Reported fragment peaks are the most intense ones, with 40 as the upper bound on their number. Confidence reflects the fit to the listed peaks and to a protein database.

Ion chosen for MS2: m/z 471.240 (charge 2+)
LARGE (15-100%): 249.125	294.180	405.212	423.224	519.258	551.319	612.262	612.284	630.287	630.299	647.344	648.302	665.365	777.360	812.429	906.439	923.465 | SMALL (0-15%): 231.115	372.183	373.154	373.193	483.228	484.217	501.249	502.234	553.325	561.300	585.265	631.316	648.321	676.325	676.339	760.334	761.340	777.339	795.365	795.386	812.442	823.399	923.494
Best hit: EFNKEFK (0.99)
Elemental formula: C44H64N10O13; Calculated mass: 940.4654 Da; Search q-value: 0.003; Source protein: Small ribosomal subunit protein bS1 (D1631_12990, A0A3M7L991); Location: 535-541; Protein's organism: Chryseobacterium nematophagum; Neutral mass: 940.465 Da
Fragment matches: 249.125 is a2 | 294.180 is y2 | 373.154 is b3-H2O | 405.212 is y3-H2O | 423.224 is y3 | 501.249 is b4-H2O | 502.234 is b4-NH3 | 519.258 is b4 | 551.319 is y4 | 630.287 is b5-H2O | 647.344 is y5-H2O | 648.302 is b5 | 665.365 is y5 | 777.360 is b6-H2O | 795.365 is b6 | 812.429 is y6

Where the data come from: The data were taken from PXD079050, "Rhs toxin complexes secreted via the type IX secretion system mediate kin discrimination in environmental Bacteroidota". Source species: Chryseobacterium nematophagum. Enzyme used for proteolysis: trypsin. The mass spectrometer was timsTOF HT.